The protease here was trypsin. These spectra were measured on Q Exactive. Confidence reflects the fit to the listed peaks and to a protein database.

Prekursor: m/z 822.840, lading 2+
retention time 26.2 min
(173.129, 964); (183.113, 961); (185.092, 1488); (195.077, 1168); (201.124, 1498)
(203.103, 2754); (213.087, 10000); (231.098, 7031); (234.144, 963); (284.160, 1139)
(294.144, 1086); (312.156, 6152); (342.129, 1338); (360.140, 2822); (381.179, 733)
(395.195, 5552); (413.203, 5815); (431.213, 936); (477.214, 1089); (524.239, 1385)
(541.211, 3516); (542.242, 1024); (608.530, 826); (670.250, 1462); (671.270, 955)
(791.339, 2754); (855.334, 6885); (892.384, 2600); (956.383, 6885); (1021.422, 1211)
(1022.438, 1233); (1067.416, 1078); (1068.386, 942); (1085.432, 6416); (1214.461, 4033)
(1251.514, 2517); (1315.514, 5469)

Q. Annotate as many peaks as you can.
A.
y2 +SK	234.144
y3 +M[+15.9949]	381.179
y4 +C[+57.0215]	541.211
y5 +E	670.250
y10	1214.461
y11 +T	1315.514
b2 +ET	231.098
b4 +VT	431.213
y4-CH4SO	477.214
y11-CH4SO	1251.514
b2-H2O	213.087
b3-H2O	312.156
b4-H2O	413.203
a2	203.103
int. TV-CO	173.129
int. TV-H2O	183.113
int. TV	201.124

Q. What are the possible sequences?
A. ETVTAETDQEC[+57.0215]M[+15.9949]SK
Estimated probability: 0.90
Other contenders: ETVTEATDQEC[+57.0215]M[+15.9949]SK, probability 0.10

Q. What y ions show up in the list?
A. y2, y3, y4, y5, y10 and y11.

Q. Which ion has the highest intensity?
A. m/z: 213.087 | Ion: b2-H2O | Description: the first 2 residues (ET), charge 1+ after loss of water

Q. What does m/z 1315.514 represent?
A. That's y11 at m/z 1315.514, in other words the last 11 residues (TAETDQECMSK), charge 1+.

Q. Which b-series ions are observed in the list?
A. b2 and b4.